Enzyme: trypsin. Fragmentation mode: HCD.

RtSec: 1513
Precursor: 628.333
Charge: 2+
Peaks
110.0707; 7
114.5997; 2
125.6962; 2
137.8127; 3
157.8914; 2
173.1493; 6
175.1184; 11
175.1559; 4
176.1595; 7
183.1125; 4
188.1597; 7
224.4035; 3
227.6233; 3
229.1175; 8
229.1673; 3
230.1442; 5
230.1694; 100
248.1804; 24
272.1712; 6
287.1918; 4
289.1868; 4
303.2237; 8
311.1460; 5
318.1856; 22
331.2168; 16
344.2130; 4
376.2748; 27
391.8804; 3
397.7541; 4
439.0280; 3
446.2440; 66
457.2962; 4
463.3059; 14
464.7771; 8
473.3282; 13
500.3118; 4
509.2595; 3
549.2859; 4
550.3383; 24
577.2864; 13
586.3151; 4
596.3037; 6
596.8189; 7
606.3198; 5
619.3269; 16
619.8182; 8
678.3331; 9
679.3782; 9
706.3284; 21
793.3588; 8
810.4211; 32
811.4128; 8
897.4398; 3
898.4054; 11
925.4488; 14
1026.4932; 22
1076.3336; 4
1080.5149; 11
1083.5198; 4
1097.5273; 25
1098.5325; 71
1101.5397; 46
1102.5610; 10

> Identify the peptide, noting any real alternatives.
(tmt)-TDMESSK(tmt)
Estimated probability: 99%

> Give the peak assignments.
cleaved tag = 230.1694, a1+ = 303.2237, b1+ = 331.2168, y1+ = 376.2748, b2+ = 446.2440, y2+ = 463.3059, a3+ = 549.2859, y3+ = 550.3383, b3+ = 577.2864, parent-H2O++ = 619.3269, parent-NH3++ = 619.8182, a4+ = 678.3331, y4+ = 679.3782, b4+ = 706.3284, b5+ = 793.3588, y5+ = 810.4211, y6+ = 925.4488

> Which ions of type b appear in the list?
b1, b2, b3, b4 and b5.

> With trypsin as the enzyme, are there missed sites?
None.